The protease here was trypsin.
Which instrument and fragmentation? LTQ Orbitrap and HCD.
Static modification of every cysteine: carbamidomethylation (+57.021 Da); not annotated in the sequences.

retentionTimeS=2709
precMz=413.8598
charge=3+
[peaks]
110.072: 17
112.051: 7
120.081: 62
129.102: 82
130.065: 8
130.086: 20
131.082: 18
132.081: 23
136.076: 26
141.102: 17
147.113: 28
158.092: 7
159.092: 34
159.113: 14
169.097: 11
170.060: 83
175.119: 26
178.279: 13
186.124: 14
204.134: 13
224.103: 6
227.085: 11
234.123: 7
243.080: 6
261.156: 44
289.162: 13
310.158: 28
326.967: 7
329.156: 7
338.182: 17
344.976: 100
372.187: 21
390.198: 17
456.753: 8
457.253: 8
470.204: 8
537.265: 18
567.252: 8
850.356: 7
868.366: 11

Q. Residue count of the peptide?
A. Peptide length = 11 residues.

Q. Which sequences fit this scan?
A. WGKDSEFEGGK
Reliability: confident

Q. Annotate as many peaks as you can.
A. 120.081 imm F | 129.102 y(1)-18 | 130.086 y(1)-17 | 131.082 y(3)(2+) | 147.113 y(1) | 159.092 imm W | 186.124 y(2)-18 | 204.134 y(2) | 261.156 y(3) | 372.187 y(4)-18 | 390.198 y(4) | 470.204 b(4)-17 | 537.265 y(5) | 868.366 y(8)

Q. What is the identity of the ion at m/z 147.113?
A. The annotation at m/z 147.113 is y(1), which stands for the last residue (K), charge 1+.

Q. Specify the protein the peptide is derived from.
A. Nuclear pore complex protein Nup88 (Nup88, Q8CEC0), residues 142 to 152 (shared; other genes: 1).

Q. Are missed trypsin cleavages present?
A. Missed sites: 1, after K3.

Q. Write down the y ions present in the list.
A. y1, y2, y3, y4, y5 and y8.